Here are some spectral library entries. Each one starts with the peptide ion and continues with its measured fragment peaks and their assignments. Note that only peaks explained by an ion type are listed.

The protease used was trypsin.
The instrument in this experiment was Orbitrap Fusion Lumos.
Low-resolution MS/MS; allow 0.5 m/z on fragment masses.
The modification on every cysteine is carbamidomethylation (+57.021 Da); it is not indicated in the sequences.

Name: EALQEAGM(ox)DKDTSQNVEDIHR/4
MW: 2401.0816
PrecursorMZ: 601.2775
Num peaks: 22
173.13 8 a2
201.15 8 b2
296.19 11 b3-H2O
312.24 7 y2
384.84 8 y6²⁺
425.30 14 y3
442.41 6 b4
540.40 34 y4
549.56 15 y9²⁺
553.33 8 b5-H2O
611.49 17 y16³⁺
654.61 29 y17³⁺
669.40 100 y5
670.29 9 y5 13C
751.44 7 y6-NH3
768.47 30 y6
865.45 7 y7-NH3
882.49 35 y7
916.64 23 y16²⁺
972.14 8 y17-H2O²⁺
981.17 21 y17²⁺
993.51 9 y8-NH3
Confidence: 99%

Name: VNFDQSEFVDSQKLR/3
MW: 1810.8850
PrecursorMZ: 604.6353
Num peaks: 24
197.17 7 b2-NH3
214.17 18 b2
316.24 6 y5²⁺
459.29 11 b4-NH3
484.25 7 b8²⁺
496.96 13 y8²⁺
544.38 7 y4
552.45 7 y9-H2O²⁺
561.52 11 y9²⁺
586.41 7 b5-H2O
596.04 9 y10-H2O²⁺
631.47 20 y5
669.11 37 y11²⁺
726.37 28 y12²⁺
746.47 42 y6
800.21 100 y13²⁺
845.51 29 y7
857.23 53 y14²⁺
949.54 12 b8-H2O
992.61 46 y8
1121.64 23 y9
1208.67 34 y10
1336.77 6 y11
1451.81 6 y12
Confidence: 99%

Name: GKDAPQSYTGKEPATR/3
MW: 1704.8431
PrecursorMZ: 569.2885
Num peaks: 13
186.12 9 b2
372.38 7 b4
430.41 10 y8²⁺
444.33 18 y4
573.50 9 y5
668.05 100 y12²⁺
701.54 7 y6
703.53 39 y13²⁺
761.15 86 y14²⁺
829.43 17 b8-H2O
859.50 14 y8
1022.63 7 y9
1109.66 14 y10
Confidence: 99%

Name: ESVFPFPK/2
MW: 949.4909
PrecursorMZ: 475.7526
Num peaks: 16
189.06 4 a2
199.15 6 b2-H2O
217.08 11 b2
226.15 6 y2-H2O
244.20 66 y2
298.25 10 b3-H2O
318.28 9 y5²⁺
391.29 17 y3
392.20 1 y3 13C
445.19 4 b4-H2O
488.34 100 y4
542.31 2 b5-H2O
617.46 5 y5-H2O
635.37 70 y5
734.48 19 y6
821.62 10 y7
Confidence: 99%